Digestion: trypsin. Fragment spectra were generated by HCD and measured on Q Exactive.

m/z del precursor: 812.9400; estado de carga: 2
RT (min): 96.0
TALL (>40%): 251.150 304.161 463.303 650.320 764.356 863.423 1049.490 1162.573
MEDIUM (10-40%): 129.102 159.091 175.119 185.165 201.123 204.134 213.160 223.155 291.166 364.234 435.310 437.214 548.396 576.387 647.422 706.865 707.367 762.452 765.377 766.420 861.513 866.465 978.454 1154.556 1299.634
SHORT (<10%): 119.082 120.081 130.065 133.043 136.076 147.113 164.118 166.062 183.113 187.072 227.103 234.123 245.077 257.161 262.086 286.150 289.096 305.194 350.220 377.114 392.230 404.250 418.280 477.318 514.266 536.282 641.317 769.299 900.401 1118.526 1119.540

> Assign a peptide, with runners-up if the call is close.
VLLHLADVPFTDER [99%]

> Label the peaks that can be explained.
1049.49 (y9) | 304.16 (y2) | 251.15 (int LH) | 863.42 (y7) | 764.36 (y6) | 1162.57 (y10) | 463.30 (b4) | 650.32 (y11^2) | 978.45 (y8) | 213.16 (b2) | 576.39 (b5) | 435.31 (a4) | 223.16 (int LH-CO) | 175.12 (y1) | 364.23 (int LLH) | 185.17 (a2) | 762.45 (b7) | 1299.63 (y11) | 548.40 (a5) | 861.51 (b8) | 437.21 (int HLAD) | 707.37 (y12^2 13C) | 647.42 (b6) | 706.87 (y12^2) | 120.08 (imm. F) | 477.32 (int LLHL) | 245.08 (int DE) | 187.07 (int AD) | 286.15 (y2-H2O) | 641.32 (y11-H2O^2)

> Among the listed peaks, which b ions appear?
b2, b4, b5, b6, b7 and b8.